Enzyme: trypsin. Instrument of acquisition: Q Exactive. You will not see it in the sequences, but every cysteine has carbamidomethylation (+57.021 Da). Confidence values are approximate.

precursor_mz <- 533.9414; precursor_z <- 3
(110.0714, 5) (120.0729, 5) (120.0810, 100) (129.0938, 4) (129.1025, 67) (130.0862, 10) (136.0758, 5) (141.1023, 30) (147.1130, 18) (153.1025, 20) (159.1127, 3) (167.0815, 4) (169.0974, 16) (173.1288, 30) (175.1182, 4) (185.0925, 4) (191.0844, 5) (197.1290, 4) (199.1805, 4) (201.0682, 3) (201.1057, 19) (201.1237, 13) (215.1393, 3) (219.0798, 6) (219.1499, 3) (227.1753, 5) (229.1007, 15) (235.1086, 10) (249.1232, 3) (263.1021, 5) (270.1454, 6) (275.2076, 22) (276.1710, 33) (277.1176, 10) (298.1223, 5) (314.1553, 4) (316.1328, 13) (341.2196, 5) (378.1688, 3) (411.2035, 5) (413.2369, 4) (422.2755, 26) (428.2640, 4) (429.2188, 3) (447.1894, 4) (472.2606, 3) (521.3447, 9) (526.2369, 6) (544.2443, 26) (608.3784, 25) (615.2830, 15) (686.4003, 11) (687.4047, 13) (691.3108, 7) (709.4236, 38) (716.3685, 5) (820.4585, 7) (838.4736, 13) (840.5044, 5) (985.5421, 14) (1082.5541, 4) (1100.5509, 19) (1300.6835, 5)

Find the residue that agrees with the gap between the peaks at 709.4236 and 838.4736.
Delta = 129.0500; match: glutamate (E) (residue mass 129.0426).

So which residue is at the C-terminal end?
Lysine [K].

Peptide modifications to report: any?
No, there is none to report.

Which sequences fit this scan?
* APMSLDFETSVFKK (confidence 99%)

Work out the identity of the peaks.
147.11 y1; 275.21 y2; 422.28 y3; 521.34 y4; 608.38 y5; 709.42 y6; 838.47 y7; 985.54 y8; 1100.55 y9; 1300.68 y11; 716.37 y12^2+; 169.10 b2; 615.28 b6; 129.10 y1-H2O; 130.09 y1-NH3; 820.46 y7-H2O; 1082.55 y9-H2O; 141.10 a2; 173.13 int SL-CO; 191.08 int MS-CO; 201.07 int MS-H2O; 201.11 int PM-CO; 201.12 int SL; 219.08 int MS; 229.10 int PM; 235.11 int DF-CO; 249.12 int FE-CO; 263.10 int DF; 276.17 int FK; 277.12 int FE; 298.12 int PMS-H2O; 316.13 int PMS; 378.17 int FET; 429.22 int PMSL; 447.19 int MSLD; 544.24 int PMSLD; 691.31 int PMSLDF; 120.08 imm(F)

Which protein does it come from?
Ketol-acid reductoisomerase, chloroplastic (LOC101257242, A0A3Q7JST6), residues 76 to 89.

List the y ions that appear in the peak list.
y1, y2, y3, y4, y5, y6, y7, y8, y9, y11 and y12.

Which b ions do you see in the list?
b2 and b6.